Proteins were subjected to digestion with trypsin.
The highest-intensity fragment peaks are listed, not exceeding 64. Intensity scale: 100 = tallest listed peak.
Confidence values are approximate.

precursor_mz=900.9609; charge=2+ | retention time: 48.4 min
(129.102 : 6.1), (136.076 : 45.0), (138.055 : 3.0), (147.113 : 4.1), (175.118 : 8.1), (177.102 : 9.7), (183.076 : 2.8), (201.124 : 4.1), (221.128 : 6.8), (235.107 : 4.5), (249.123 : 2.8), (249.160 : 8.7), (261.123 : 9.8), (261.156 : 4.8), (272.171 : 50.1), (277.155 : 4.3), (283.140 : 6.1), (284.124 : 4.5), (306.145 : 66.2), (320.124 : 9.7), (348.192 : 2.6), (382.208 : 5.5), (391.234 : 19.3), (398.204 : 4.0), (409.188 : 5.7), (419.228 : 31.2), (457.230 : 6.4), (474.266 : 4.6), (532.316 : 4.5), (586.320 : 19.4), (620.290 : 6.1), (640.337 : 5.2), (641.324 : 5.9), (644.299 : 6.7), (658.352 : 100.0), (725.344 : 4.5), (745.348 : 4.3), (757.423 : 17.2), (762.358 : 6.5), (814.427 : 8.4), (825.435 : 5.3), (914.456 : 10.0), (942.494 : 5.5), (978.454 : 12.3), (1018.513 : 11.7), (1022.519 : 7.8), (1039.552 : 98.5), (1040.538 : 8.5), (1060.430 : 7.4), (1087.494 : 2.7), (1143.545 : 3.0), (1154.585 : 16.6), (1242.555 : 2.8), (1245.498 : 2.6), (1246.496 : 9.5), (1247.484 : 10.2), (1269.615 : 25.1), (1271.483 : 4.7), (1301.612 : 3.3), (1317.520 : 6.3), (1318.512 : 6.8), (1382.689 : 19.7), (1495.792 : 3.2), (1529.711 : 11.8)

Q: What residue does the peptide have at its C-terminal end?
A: K = lysine.

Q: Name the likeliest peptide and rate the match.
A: {"AAYIIDDPGQVPSGGVNK": 0.99}

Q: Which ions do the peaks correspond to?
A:
| m/z | ion |
|---|---|
| 129.102 | y1-H2O |
| 136.076 | Y immonium |
| 147.113 | y1 |
| 235.107 | internal AY |
| 249.160 | internal YI-CO |
| 261.156 | y2 |
| 277.155 | internal YI |
| 283.140 | internal PGQ |
| 306.145 | b3 |
| 348.192 | internal AYI |
| 382.208 | internal PGQV |
| 391.234 | a4 |
| 398.204 | internal PSGGV |
| 419.228 | b4 |
| 457.230 | internal IIDD |
| 474.266 | y5 |
| 532.316 | b5 |
| 640.337 | y7-H2O |
| 641.324 | y7-NH3 |
| 658.352 | y7 |
| 757.423 | y8 |
| 762.358 | b7 |
| 942.494 | y10 |
| 1022.519 | y11-NH3 |
| 1039.552 | y11 |
| 1143.545 | b11 |
| 1154.585 | y12 |
| 1269.615 | y13 |
| 1382.689 | y14 |
| 1495.792 | y15 |

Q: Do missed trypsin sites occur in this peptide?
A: The peptide contains none.